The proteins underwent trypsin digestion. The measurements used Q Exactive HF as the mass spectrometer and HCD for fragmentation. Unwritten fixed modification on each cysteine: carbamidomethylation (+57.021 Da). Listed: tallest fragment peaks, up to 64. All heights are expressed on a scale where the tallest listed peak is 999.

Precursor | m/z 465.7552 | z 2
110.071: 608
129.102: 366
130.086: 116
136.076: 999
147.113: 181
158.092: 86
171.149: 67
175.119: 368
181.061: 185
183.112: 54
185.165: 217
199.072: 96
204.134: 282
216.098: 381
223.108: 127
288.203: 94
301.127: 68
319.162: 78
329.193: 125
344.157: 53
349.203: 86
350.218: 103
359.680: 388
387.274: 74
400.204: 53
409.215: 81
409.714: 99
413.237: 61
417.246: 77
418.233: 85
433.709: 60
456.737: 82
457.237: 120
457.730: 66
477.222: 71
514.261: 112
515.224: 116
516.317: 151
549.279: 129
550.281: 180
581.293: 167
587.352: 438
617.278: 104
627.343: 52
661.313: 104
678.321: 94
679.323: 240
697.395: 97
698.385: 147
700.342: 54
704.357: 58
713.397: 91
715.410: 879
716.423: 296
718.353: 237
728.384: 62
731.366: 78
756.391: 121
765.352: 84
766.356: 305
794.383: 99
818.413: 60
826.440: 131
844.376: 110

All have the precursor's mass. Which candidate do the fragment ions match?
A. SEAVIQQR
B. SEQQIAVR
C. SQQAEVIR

Answer: C
Counting the matched b and y ions gives 2 for A, 2 for B and 9 for C.

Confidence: 0.99
Ion assignments: {"158.092": "y1-NH3", "175.119": "y1", "199.072": "b2-NH3", "216.098": "b2", "288.203": "y2", "344.157": "b3", "349.203": "y6-H2O++", "387.274": "y3", "413.237": "y7-H2O++", "457.237": "prec-NH3++", "516.317": "y4", "587.352": "y5", "697.395": "y6-H2O", "698.385": "y6-NH3", "715.410": "y6", "756.391": "b7", "826.440": "y7-NH3"}
Probably mixed in: YSEGYPGR, 2+, precursor 464.71. Ions: y3 329.193, y5 549.279, y6 678.321, y7 765.352